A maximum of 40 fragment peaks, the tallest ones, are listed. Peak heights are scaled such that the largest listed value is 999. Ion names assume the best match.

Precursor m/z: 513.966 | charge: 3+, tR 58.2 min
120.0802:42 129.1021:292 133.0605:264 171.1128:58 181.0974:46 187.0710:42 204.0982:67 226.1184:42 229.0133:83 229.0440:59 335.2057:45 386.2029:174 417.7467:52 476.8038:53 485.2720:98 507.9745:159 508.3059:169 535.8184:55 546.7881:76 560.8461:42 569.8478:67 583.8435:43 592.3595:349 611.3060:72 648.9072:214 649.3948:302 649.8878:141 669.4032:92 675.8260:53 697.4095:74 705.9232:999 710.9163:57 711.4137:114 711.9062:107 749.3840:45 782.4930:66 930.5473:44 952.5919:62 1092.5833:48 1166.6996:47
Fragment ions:
133.0605  y1 +N
204.0982  y2 +A
669.4032  b6
335.2057  b6^2
782.4930  b7 +I
952.5919  b9 +LG
476.8038  b9^2
569.8478  b11^2 +VS
187.0710  y2-NH3
560.8461  b11-H2O^2
Best hit: KREAALILGVSPTAN [90%]
Elemental formula: C67H118N20O21
Bond coverage: 6 of 14
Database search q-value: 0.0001
Source protein: Mitochondrial import inner membrane translocase subunit TIM14 (DNAJC19, Q96DA6)
Taxon: Homo sapiens
Measured neutral mass: 1538.876 Da

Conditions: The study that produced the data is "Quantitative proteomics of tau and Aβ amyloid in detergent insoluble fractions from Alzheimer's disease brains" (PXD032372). Origin (species): Homo sapiens. Recorded for this sample: material: frontal cortex; clinical group: Alzheimer's disease. Cleavage enzyme: Lys-N. Instrument: Orbitrap Eclipse (fragmentation by HCD).